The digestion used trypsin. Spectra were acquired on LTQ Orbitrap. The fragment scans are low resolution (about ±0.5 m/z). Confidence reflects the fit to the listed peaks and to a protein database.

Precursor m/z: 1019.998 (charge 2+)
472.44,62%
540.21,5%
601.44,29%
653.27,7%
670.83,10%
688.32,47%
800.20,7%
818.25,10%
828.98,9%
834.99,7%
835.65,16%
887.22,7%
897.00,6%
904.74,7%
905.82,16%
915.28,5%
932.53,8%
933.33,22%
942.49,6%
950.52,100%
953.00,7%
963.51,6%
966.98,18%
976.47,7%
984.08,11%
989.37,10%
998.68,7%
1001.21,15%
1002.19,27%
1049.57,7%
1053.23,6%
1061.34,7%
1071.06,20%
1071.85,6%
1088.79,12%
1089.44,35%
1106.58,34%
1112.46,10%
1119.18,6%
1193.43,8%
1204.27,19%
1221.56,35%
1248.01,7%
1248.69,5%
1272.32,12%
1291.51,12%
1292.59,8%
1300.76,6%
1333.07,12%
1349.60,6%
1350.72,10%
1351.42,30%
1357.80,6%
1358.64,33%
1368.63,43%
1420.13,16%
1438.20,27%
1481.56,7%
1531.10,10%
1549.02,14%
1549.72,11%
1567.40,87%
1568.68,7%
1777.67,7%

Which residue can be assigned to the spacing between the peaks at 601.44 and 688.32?
The separation is 86.88, consistent with serine (S) at residue mass 87.03.

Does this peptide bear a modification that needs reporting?
No, there is none to report.

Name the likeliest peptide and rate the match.
1. VEIESLFDGVDFSEPLSR	0.99

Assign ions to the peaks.
472.44 y4, 540.21 b5-H2O, 601.44 y5, 653.27 b6-H2O, 688.32 y6, 800.20 b7-H2O, 818.25 b7 or y7-NH3, 835.65 y7, 897.00 y16-H2O++, 905.82 y16++, 915.28 b8-H2O, 932.53 y8-H2O, 933.33 b8 or y8-NH3, 950.52 y8, 1049.57 y9, 1089.44 b10, 1106.58 y10, 1221.56 y11, 1350.72 y12-H2O, 1351.42 b12, 1368.63 y12, 1481.56 y13, 1549.72 b14-H2O, 1567.40 b14, 1568.68 y14, 1777.67 b16